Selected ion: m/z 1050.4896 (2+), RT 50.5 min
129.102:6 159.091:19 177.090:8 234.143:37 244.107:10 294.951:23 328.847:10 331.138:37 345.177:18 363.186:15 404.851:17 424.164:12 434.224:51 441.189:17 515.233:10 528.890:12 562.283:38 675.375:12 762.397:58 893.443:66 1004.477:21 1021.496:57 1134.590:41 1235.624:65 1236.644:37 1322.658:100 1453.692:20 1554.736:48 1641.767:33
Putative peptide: WGSQSTMSTLQMSLQAESK (0.99)
Modified residues: none | Calculated mass: 2098.9663 Da | Mass error: -0.8 ppm | Matched intensity: 86% | Protein match: C-type lectin domain family 14 member A (CLEC14A, Q86T13) | Residues: 349-367 | Organism: Homo sapiens | Order taken from the database: W1-G2, S18-K19
Fragment matches:
129.10 y1-H2O+
159.09 imm W
234.14 y2+
244.11 b2+
331.14 b3+
345.18 y3-H2O+
363.19 y3+
434.22 y4+
441.19 b4-H2O+
562.28 y5+
675.38 y6+
762.40 y7+
893.44 y8+
1004.48 y9-NH3+
1021.50 y9+
1134.59 y10+
1235.62 y11+
1322.66 y12+
1453.69 y13+
1554.74 y14+
1641.77 y15+

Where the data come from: Biological source: Homo sapiens. Digested with trypsin. Frag. method: HCD.